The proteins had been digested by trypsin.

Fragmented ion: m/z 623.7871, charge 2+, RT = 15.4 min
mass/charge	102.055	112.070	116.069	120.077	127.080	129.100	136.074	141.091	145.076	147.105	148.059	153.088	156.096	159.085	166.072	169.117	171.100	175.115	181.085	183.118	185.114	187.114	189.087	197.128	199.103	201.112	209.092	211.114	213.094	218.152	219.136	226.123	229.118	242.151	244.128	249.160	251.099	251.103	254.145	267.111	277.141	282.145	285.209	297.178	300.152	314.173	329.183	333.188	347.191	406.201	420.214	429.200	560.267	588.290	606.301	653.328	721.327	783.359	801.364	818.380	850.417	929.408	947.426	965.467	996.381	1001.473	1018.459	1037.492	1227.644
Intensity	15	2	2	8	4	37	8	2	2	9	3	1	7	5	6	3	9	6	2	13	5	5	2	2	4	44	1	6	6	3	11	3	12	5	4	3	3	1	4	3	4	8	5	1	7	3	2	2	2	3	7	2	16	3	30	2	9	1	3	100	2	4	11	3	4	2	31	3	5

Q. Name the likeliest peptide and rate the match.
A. EVAEPDWSSAR
Match confidence: 99%

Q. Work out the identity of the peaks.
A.
a1: 102.06
b2: 229.12
b3-H2O: 282.15
y3: 333.19
b4: 429.20
y5-H2O: 588.29
y5: 606.30
y6: 721.33
y7: 818.38
y8-H2O: 929.41
y8: 947.43
y9: 1018.46

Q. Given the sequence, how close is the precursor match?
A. m/z (calc) = 623.7886; error = -2.4 ppm.